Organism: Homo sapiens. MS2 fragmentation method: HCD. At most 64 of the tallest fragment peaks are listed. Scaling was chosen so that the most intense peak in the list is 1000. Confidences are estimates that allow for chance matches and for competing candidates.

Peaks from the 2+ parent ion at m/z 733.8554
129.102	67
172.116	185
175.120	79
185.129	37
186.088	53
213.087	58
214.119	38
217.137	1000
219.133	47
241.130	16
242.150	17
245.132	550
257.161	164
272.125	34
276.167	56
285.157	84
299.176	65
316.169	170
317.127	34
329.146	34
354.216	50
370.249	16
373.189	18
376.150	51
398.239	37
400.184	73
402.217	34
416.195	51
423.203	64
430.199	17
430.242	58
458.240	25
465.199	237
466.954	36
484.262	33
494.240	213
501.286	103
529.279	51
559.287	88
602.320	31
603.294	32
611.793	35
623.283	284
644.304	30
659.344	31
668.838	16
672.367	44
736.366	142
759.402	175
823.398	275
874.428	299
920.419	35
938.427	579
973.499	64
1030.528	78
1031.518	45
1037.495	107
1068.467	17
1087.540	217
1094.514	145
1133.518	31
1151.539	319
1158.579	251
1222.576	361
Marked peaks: y1 (175.120), y2 (276.167), y3 (423.203), y4 (494.240), y5 (623.283), y6 (736.366), y7 (823.398), y8 (938.427), y9 (1037.495), y10 (1094.514), y11 (1151.539), y12 (1222.576), y12++ (611.793), b2 (245.132), b3 (316.169), b4 (373.189), b6 (529.279), b7 (644.304), y4-CH4SO (430.242), y5-CH4SO (559.287), y6-CH4SO (672.367), y7-CH4SO (759.402), y8-CH4SO (874.428), y8-H2O (920.419), y9-CH4SO (973.499), y11-CH4SO (1087.540), y11-H2O (1133.518), y12-CH4SO (1158.579), a2 (217.137), a6 (501.286), int LA (185.129), int AGG (186.088), int GGV (214.119), int LAG (242.150), int GVD (272.125), int AGGV (285.157), int GGVD (329.146)
Candidates: {"MLAGGVDSLEAM[Oxidation]TR": "secure"}
Theoretical neutral mass: 1465.6905 Da
Bonds covered: 12 of 13
Observed mass: 1465.696 Da
Order not fixed by the main ion series: M1-L2